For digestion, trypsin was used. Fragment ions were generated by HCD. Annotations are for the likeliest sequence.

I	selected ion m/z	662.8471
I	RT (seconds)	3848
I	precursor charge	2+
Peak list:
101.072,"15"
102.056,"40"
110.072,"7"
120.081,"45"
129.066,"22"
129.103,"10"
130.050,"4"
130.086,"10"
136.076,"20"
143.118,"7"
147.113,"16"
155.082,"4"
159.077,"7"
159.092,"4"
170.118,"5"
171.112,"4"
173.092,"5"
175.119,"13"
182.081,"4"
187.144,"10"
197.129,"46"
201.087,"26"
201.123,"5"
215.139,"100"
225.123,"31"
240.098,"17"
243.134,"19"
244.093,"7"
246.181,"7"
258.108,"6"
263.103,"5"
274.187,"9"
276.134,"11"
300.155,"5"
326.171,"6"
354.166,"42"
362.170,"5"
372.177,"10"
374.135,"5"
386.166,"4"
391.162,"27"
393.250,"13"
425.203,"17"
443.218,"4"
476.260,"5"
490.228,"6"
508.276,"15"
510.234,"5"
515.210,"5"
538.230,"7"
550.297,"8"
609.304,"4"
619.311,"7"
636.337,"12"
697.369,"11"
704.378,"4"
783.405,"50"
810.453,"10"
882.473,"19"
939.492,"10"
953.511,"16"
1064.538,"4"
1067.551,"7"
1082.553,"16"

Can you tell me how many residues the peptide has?
11 amino acid residues.

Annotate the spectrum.
y1 at 147.113 | y2 at 246.181 | y3 at 393.250 | y4 at 508.276 | y5 at 636.337 | y6 at 783.405 | y7 at 882.473 | y8 at 953.511 | y9 at 1082.553 | b2 at 243.134 | b3 at 372.177 | b4 at 443.218 | y1-H2O at 129.103 | y1-NH3 at 130.086 | y5-NH3 at 619.311 | y9-H2O at 1064.538 | b2-H2O at 225.123 | b3-H2O at 354.166 | b4-H2O at 425.203 | a1 at 102.056 | a2 at 215.139 | internal AV-CO at 143.118 | internal AV at 171.112 | internal EA-CO at 173.092 | internal EA at 201.087 | internal QD at 244.093 | internal DF at 263.103 | internal FQ at 276.134 | internal EAV at 300.155 | internal DFV at 362.170 | internal FQD at 391.162 | internal VFQD at 490.228 | internal FQDF at 538.230 | Q immonium at 101.072 | F immonium at 120.081

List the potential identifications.
EIEAVFQDFVK
Assignment confidence: confident, 99%

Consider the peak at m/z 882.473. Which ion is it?
The peak at m/z 882.473 is the ion y7, which here means the last 7 residues (VFQDFVK), charge 1+.

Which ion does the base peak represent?
The peak at m/z 215.139 belongs to a2, i.e. the first 2 residues (EI), charge 1+, minus CO.

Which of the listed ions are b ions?
b2, b3 and b4.

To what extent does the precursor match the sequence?
The deviation from the calculated m/z of 662.8428 is +6.5 ppm.